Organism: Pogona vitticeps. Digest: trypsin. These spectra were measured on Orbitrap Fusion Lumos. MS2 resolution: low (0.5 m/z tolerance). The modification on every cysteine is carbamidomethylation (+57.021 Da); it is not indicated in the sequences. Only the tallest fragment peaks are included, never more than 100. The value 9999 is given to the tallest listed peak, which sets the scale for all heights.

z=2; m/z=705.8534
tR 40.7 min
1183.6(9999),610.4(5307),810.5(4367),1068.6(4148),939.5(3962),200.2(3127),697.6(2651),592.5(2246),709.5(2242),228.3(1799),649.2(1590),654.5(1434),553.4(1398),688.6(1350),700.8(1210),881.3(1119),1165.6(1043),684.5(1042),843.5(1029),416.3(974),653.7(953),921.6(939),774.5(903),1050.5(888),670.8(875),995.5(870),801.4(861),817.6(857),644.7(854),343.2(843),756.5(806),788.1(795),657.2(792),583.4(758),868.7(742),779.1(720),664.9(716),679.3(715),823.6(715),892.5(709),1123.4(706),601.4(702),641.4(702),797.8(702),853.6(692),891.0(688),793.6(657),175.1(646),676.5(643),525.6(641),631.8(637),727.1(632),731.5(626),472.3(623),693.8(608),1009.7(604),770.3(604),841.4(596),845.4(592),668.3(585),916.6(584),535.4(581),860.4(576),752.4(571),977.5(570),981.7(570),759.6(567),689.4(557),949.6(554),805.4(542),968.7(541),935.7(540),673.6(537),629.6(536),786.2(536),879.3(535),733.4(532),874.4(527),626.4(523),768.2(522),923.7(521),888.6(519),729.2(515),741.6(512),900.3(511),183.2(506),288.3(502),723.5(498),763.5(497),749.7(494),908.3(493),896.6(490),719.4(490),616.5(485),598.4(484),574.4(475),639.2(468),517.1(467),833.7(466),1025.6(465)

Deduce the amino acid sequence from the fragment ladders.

Since the precursor at m/z 705.8534 has charge 2+, its neutral mass is 1409.692 Da.

y series from the C-terminal end, starting value H2O + H+ (19.018):
y1 175.1: +156.1 = R
y2 288.3: +113.2 = L/I
y3 416.3: +128.0 = K/Q
y4 553.4: +137.1 = H
y5 610.4: +57.0 = G
y6 709.5: +99.1 = V
y7 810.5: +101.0 = T
y8 939.5: +129.0 = E
y9 1068.6: +129.1 = E
y10 1183.6: +115.0 = D
From the last y ion to the whole peptide (MH+): 227.1 = a gap that fits A + R, or K/Q + V, or L/I + N (order open)

b ions read from the N-terminal end; the starting point is a proton (1.007):
b2 228.3: +227.3 = a gap that fits A + R, or K/Q + V, or L/I + N (order open)
b3 343.2: +114.9 = D
b4 472.3: +129.1 = E
b5 601.4: +129.1 = E
b7 801.4: +200.0 = a gap that fits A + E, or L/I + S, or T + V (order open)
b9 995.5: +194.1 = a gap that fits G + H, or P + P (order open)
Between the last b ion and the whole peptide (MH+ - H2O): 397.2 = residues not identified by this step

These singly charged ions give only part of the sequence: <227.3>DEETVGH(K/Q)LR. Any L could be I.

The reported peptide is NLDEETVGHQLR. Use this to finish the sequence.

- NL: calculated 227.127, observed 227.3
The peptide's calculated mass is 1409.690 Da.

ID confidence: confident, 99%
Ion assignments: 1183.6 y10; 610.4 y5; 810.5 y7; 1068.6 y9; 939.5 y8; 200.2 a2; 592.5 y10^2; 709.5 y6; 228.3 b2; 649.2 y11^2; 553.4 y4; 1165.6 y10-18; 416.3 y3; 921.6 y8-18; 1050.5 y9-18; 995.5 b9; 801.4 b7; 343.2 b3; 601.4 b5; 793.6 y7-17; 175.1 y1; 472.3 b4; 841.4 b8-17; 977.5 b9-18; 288.3 y2